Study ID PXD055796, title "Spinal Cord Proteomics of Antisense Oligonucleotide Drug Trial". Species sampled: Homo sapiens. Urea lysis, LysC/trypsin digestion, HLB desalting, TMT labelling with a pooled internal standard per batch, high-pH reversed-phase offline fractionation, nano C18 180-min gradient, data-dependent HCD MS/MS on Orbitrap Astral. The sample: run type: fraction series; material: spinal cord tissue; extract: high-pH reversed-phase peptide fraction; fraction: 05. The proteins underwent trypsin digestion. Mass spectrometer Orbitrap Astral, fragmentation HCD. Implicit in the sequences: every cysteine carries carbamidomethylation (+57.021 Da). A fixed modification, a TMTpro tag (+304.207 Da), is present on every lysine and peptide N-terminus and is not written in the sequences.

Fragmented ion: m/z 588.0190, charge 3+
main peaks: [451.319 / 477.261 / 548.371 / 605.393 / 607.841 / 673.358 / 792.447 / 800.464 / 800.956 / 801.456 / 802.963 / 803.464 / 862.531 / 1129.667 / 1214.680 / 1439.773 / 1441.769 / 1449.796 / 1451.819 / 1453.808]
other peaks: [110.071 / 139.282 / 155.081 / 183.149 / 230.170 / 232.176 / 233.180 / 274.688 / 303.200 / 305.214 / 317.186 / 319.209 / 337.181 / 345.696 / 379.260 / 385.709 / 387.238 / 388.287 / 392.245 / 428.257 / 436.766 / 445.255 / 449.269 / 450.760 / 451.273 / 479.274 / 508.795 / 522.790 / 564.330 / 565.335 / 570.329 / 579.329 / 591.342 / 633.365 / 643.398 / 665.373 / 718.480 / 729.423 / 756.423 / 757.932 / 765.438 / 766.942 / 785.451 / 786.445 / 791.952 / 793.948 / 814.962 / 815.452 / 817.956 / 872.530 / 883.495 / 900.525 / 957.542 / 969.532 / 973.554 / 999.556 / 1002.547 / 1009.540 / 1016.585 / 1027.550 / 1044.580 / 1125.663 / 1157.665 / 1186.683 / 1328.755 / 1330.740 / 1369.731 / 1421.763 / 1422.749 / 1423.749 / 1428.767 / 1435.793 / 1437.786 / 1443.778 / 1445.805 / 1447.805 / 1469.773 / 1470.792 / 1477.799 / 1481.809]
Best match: GDRGPIGSIGPK
Posterior probability: 0.98
PTMs: only the fixed ones | Formula: C65[13C]14H134N18[15N]4O22 | Calculated monoisotopic mass: 1761.0394 Da | Intensity explained: 33% | Backbone bonds with an ion: 9 of 11 | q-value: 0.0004 | Precursor neutral mass: 1761.035 Da | Stretches of unproven order: G1-D2, P5-I6
Annotated peaks: 274.688 y2++, 303.200 y3++, 305.214 intact tag, 317.186 b3++, 337.181 b4-NH3++, 345.696 b4++, 385.709 b5-NH3++, 449.269 a2, 450.760 b6++, 451.319 y1, 477.261 b2, 479.274 b7++, 522.790 b8++, 548.371 y2, 570.329 b9-H2O++, 579.329 b9++, 605.393 y3, 607.841 b10++, 633.365 b3, 643.398 y10++, 673.358 b4-NH3, 718.480 y4, 862.531 y6, 872.530 a6, 883.495 b6-NH3, 900.525 b6, 957.542 b7, 1016.585 a8, 1027.550 b8-NH3, 1044.580 b8, 1129.667 a9, 1157.665 b9, 1186.683 a10, 1214.680 b10